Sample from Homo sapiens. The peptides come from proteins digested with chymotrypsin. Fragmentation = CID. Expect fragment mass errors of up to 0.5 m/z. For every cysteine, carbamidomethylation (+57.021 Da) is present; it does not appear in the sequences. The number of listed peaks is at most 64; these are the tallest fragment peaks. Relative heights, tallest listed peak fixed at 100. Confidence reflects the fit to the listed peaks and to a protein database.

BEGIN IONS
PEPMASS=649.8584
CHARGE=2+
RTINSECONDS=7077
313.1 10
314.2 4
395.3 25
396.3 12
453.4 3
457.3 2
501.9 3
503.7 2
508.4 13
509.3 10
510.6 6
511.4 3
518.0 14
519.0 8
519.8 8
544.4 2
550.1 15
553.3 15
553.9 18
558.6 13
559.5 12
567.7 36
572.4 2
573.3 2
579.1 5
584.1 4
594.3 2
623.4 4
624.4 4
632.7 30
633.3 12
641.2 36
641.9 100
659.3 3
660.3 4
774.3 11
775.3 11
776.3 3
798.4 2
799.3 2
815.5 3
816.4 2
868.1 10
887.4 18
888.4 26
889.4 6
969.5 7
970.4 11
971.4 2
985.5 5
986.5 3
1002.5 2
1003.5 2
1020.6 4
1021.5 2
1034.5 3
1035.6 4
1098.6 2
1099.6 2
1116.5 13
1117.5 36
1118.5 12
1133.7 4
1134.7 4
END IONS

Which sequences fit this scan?
  ISLGLQDGHLVF, very strong, 98%

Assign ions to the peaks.
y5 572.4, y7 815.5, y9 985.5, y10 1098.6, y10++ 550.1, b10 1034.5, b10++ 518.0, b11 1133.7, b11++ 567.7, y7-NH3 798.4, b6-H2O 594.3, b11-NH3 1116.5, prec-H2O++ 641.2, y9 isotope 986.5

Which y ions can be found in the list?
y5, y7, y9 and y10.

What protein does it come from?
Basement membrane-specific heparan sulfate proteoglycan core protein (HSPG2, P98160), residues 4260 to 4271.

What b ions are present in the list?
b10 and b11.